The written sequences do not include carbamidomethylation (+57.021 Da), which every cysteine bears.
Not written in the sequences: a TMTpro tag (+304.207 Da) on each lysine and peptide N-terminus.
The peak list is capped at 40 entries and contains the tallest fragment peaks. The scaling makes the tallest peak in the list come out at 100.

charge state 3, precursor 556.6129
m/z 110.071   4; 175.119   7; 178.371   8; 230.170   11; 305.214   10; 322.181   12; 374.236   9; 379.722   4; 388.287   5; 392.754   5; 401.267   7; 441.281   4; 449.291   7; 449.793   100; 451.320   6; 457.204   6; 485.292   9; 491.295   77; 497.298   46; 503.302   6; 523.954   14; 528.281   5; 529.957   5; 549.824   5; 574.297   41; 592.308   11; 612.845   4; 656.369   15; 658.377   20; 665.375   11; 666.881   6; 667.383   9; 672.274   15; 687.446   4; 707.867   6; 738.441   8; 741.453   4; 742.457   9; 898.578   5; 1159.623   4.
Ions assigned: y1 175.119, y4^2 401.267, y5 898.578, y5^2 449.793, y3-NH3 687.446, y4-NH3^2 392.754, y5-NH3^2 441.281, y7-H3PO4^2 549.824, b3-H3PO4 672.274, precursor-H3PO4^3 523.954, cleaved tag 305.214
Proposed sequence: S(+79.97)MS(+79.97)PPPKR
Assignment confidence: very strong
Explained intensity: 33%
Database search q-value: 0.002
Protein's organism: Mus musculus
Observed mass: 1666.817 Da
Order taken from the database: S1-S3, P5-K7

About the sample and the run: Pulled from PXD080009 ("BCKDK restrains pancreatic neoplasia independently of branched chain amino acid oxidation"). Material from Mus musculus was analysed. Sample details: material: pancreas tissue; extract: phosphopeptide enrichment (Fe-NTA). Protease used: trypsin. Instrument: Orbitrap Fusion Lumos, HCD.